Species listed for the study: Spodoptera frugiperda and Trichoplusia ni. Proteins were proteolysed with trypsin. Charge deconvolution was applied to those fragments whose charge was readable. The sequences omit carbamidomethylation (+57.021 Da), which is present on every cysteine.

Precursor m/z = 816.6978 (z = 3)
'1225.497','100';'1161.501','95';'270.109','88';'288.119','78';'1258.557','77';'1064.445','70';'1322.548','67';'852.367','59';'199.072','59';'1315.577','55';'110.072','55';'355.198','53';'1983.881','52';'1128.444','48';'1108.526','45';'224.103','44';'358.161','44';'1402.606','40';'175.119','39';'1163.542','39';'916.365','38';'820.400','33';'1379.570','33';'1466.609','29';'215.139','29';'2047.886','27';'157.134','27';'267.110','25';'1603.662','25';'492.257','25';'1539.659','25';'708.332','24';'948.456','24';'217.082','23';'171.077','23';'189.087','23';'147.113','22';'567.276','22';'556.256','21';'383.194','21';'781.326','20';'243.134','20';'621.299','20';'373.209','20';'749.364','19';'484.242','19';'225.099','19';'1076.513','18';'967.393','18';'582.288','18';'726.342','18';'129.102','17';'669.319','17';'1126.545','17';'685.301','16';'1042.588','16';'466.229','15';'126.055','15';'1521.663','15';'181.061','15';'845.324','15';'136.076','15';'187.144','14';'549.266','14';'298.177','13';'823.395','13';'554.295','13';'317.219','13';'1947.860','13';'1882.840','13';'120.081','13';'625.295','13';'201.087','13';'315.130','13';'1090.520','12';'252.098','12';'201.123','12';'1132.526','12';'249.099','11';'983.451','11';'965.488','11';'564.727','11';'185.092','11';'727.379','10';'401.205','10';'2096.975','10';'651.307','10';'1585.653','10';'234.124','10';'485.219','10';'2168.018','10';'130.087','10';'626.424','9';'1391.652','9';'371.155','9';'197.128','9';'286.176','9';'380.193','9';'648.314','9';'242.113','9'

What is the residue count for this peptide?
The peptide has 22 residues.

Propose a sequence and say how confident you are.
ESAITTIEHSGPPPDACEAYM(+15.99)R
Posterior probability: 0.99
Lower-ranked matches: n/a

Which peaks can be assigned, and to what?
y10 = 1225.497, y10-CH4SO = 1161.501, b3-H2O = 270.109, b3 = 288.119, y11-CH4SO = 1258.557, y9-CH4SO = 1064.445, y11 = 1322.548, y7-CH4SO = 852.367, b2-H2O = 199.072, y12-CH4SO = 1315.577, immonium H = 110.072, y18-CH4SO = 1983.881, y9 = 1128.444, b11-H2O = 1108.526, int SGP-H2O = 224.103, y13-CH4SO = 1402.606, y1 = 175.119, y7 = 916.365, y12 = 1379.570, y13 = 1466.609, y18 = 2047.886, y14 = 1603.662, y4-CH4SO = 492.257, y14-CH4SO = 1539.659, b2 = 217.082, a2 = 189.087, y4 = 556.256, b4-H2O = 383.194, y6-CH4SO = 781.326, y5-CH4SO = 621.299, a4 = 373.209, b5-H2O = 484.242, y8-CH4SO = 967.393, b11 = 1126.545, y5 = 685.301, y6 = 845.324, immonium Y = 136.076, y17-CH4SO = 1882.840, y9++ = 564.727, b4 = 401.205, y19-CH4SO = 2096.975, y14-H2O = 1585.653, y3 = 485.219, y20-CH4SO = 2168.018, int AIT = 286.176, int IEH = 380.193, int SGP = 242.113